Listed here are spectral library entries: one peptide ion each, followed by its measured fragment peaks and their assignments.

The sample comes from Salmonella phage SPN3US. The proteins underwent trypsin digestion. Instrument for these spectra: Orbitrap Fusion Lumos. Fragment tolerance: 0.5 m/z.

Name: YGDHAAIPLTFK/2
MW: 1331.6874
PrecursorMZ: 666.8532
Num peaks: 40
110.1 56 immonium H
113.2 19
120.1 56 immonium F
129.1 82 y1-H2O
130.1 38
136.1 21
147.1 70 y1
175.2 22
186.2 31
201.1 20
204.2 32
227.1 19
228.1 19
294.2 81 y2
312.1 25
395.2 49 y3
400.2 32
413.2 23 b8 2+
445.2 43 a4
473.2 30 b4
495.2 20
499.3 40 y9 2+
516.2 24 a5
544.1 49 b5
559.3 58
560.3 20
587.3 34
605.3 93 y5
615.2 64 b6
634.9 27
658.0 33 parent-H2O 2+
700.3 25 a7 or y6-H2O
728.3 100 b7
729.3 20 b7 isotope
744.3 23
789.4 28 y7
838.4 30
859.4 21
860.4 56 y8
933.4 22
Match probability: 99%

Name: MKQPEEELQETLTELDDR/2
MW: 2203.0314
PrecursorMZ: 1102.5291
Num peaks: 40
120.0 44
129.1 66
175.3 64 y1
195.1 18
199.2 23
222.1 20
227.2 18
238.2 18
242.2 23 b2-H2O
256.1 27
260.1 54 b2
285.1 29
290.1 69 y2
341.2 21
346.1 41
356.2 17
364.1 25
370.1 29 b3-H2O
371.2 19
388.2 100 b3
422.2 16
445.2 16
448.2 17
467.2 26 b4-H2O
469.1 15
483.3 20
485.2 24 b4
518.2 28 y4
542.3 72
679.4 46
748.3 20 y6
861.4 23 y7
939.3 20
962.4 32 y8
963.8 27
1026.4 30
1038.4 65
1091.5 17 y9
1189.4 24
1260.4 40
Match probability: 99%

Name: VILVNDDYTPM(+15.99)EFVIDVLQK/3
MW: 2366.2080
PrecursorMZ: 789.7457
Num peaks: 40
120.1 44 immonium F
129.2 22
130.1 19
136.1 55 immonium Y
147.1 23 y1
185.3 100 a2
186.2 17
187.1 21
199.1 21
201.2 21
213.2 93 b2
214.2 20
215.2 28
226.2 19
229.2 20
240.1 17
245.1 44
257.1 17 y2-H2O
258.1 30 y2-NH3
275.2 22 y2
326.3 45 b3
327.2 18
328.3 28
345.2 20
355.2 20
374.2 51
388.2 22 y3
444.2 19
456.2 18
487.3 26 y4
602.3 38 y5
603.3 17 y5 isotope
620.2 19
667.7 31 y11 2+
668.3 27
715.4 47 y6
716.4 18 y6 isotope
757.7 18
814.5 26 y7
815.4 18 y7 isotope
Match probability: 99%